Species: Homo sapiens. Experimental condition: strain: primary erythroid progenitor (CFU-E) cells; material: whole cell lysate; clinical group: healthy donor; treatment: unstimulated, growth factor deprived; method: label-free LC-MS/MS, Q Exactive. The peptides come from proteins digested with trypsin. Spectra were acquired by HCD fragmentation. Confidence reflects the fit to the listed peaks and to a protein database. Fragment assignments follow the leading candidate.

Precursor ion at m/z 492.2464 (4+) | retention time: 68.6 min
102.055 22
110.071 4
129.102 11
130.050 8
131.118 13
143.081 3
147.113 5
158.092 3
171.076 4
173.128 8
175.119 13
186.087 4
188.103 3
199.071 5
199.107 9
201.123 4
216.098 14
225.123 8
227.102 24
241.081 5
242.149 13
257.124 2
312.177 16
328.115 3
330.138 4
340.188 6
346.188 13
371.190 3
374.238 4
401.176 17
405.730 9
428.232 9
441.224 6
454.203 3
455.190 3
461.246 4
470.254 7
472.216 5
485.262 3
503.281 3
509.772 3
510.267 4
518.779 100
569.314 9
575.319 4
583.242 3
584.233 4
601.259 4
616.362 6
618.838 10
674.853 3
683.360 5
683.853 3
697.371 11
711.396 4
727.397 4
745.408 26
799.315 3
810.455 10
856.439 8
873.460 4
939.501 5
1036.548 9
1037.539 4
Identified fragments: 175.119 y1 | 312.177 y2 | 441.224 y3 | 569.314 y4 | 697.371 y5 | 810.455 y6 | 405.730 y6(2+) | 939.501 y7 | 470.254 y7(2+) | 1036.548 y8 | 518.779 y8(2+) | 346.188 y8(3+) | 575.319 y9(2+) | 618.838 y10(2+) | 683.360 y11(2+) | 216.098 b2 | 330.138 b3 | 401.176 b4 | 472.216 b5 | 601.259 b6 | 158.092 y1-NH3 | 340.188 y5-H2O(2+) | 461.246 y7-H2O(2+) | 509.772 y8-H2O(2+) | 510.267 y8-NH3(2+) | 674.853 y11-NH3(2+) | 199.071 b2-NH3 | 454.203 b5-H2O | 455.190 b5-NH3 | 583.242 b6-H2O | 584.233 b6-NH3 | 799.315 b8-H2O | 188.103 a2 | 143.081 int AA | 173.128 int SL-CO | 186.087 int NA | 199.107 int PE-CO | 201.123 int SL | 227.102 int PE | 242.149 int IQ | 257.124 int NAA | 371.190 int EIQ | 102.055 imm E | 110.071 imm H
Proposed peptides: {"NTNAAEESLPEIQKEHR": 0.99}
Mods: none
Calculated mass: 1964.9552 Da
Protein: Structural maintenance of chromosomes protein 4 (SMC4, Q9NTJ3)
Position in protein: 975-991
Stretches of unproven order: N1-T2